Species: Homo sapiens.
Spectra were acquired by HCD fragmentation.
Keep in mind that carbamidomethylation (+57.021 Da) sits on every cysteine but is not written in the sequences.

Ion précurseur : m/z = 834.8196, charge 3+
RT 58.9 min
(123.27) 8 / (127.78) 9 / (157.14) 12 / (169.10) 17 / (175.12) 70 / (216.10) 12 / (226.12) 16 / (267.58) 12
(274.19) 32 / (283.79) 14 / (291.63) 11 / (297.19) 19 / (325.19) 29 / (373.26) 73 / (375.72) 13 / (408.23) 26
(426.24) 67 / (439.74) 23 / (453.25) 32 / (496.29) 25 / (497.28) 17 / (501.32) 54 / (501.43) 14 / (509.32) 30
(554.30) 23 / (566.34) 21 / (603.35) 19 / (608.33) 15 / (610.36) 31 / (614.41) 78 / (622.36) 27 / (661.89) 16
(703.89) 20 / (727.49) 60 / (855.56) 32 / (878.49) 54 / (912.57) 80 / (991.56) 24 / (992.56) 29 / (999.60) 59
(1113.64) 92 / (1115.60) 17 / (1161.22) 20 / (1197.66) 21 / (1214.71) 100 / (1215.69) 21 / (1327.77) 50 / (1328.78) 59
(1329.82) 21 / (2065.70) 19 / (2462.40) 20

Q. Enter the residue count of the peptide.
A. Peptide length = 24 residues.

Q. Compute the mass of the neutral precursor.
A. 2501.437 Da. Working: subtract the proton mass 1.00728 from the m/z, then multiply by 3.

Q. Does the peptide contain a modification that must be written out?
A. No modifications to list.

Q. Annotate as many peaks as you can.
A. 1214.71 y11, 1113.64 y10, 912.57 y8, 614.41 y5, 373.26 y3, 175.12 y1, 426.24 int TPVQ, 727.49 y6, 1328.78 y12 isotope, 999.60 y9, 501.32 y4, 1327.77 y12, 855.56 y7, 453.25 int PVQQ, 274.19 y2, 610.36 b7, 509.32 b6, 325.19 int PVQ, 566.34 int PVQQI, 1197.66 y11-NH3, 169.10 int PA, 226.12 int PAG, 157.14 a2, 216.10 int TN

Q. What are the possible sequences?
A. {"ALPAGVTPVQQILTNSGQLLQVVR": "99%"}

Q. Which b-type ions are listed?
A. b6 and b7.

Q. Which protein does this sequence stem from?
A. Transcription initiation factor IIA subunit 1 (GTF2A1, P52655), residues 144 to 167.